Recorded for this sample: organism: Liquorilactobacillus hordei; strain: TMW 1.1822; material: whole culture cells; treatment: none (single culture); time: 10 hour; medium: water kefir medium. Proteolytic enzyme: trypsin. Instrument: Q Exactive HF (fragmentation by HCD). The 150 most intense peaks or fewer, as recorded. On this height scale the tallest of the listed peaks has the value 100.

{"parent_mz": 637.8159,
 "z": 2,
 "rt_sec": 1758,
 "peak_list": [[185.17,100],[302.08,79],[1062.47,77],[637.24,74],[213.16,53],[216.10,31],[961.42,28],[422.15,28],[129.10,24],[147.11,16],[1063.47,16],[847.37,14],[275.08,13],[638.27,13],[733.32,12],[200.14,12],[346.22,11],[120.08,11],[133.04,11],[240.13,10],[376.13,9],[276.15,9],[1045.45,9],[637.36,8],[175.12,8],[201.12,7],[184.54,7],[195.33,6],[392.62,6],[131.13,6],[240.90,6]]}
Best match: LVTNNNDEVEK
Est. probability: 0.99
Competing matches: none close
Modified residues: none | Elemental formula: C52H87N15O22 | Monoisotopic mass: 1273.6150 Da | Matched intensity: 54% | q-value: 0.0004 | Protein: Phenazine biosynthesis protein PhzF (BSQ49_05750, A0A3S6QP23) | Location: 254-264 | Taxon: Liquorilactobacillus hordei | Measured neutral mass: 1273.617 Da | Order not shown by the fragments: L1-V2, N5-V9
Ion assignments: y1 147.11, y2 276.15, y7 847.37, y8 961.42, y9 1062.47, b2 213.16, y1-H2O 129.10, y9-NH3 1045.45, a2 185.17, int(VT) 201.12, int(TN) 216.10, y9 isotope 1063.47